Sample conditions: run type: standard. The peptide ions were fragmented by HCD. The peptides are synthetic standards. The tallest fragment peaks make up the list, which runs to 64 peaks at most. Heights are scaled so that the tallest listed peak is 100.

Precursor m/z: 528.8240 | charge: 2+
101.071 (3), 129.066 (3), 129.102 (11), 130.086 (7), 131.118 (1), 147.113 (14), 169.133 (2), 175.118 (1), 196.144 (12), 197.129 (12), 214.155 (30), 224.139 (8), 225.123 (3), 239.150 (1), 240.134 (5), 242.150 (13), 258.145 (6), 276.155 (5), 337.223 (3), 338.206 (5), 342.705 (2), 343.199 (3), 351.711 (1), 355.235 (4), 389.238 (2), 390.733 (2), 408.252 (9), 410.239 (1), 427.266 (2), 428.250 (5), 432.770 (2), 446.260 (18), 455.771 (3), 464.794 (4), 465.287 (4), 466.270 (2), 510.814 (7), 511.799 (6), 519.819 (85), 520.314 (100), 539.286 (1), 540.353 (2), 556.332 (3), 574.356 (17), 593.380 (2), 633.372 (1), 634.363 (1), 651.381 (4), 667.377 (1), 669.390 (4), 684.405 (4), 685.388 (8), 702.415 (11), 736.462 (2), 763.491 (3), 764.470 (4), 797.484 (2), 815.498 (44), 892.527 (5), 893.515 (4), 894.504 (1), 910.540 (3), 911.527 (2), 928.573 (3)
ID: QILQKGLEK (prob. 99%)
Theoretical neutral mass: 1055.6339 Da; Matched intensity: 85%; Observed mass: 1055.633 Da; Order not fixed by the main ion series: none
Assignments:
520.314,prec-NH3++
519.819,prec-H2O++
815.498,y7
214.155,a2
446.260,y4
574.356,y5
147.113,y1
242.150,b2
702.415,y6
129.102,y1-H2O
408.252,y7++
224.139,b2-H2O
685.388,y6-NH3
130.086,y1-NH3
258.145,y2-H2O
276.155,y2
428.250,y4-H2O
892.527,b8-H2O
338.206,b3-NH3
893.515,b8-NH3
651.381,b6-NH3
355.235,b3
465.287,b4-H2O
684.405,y6-H2O
764.470,b7-NH3
464.794,y8++
343.199,y6-NH3++
337.223,b3-H2O
101.071,a1
225.123,b2-NH3
455.771,b8++
910.540,b8
593.380,b5-H2O
389.238,y3
797.484,y7-H2O
466.270,b4-NH3
342.705,y6-H2O++
427.266,int LQKG
351.711,y6++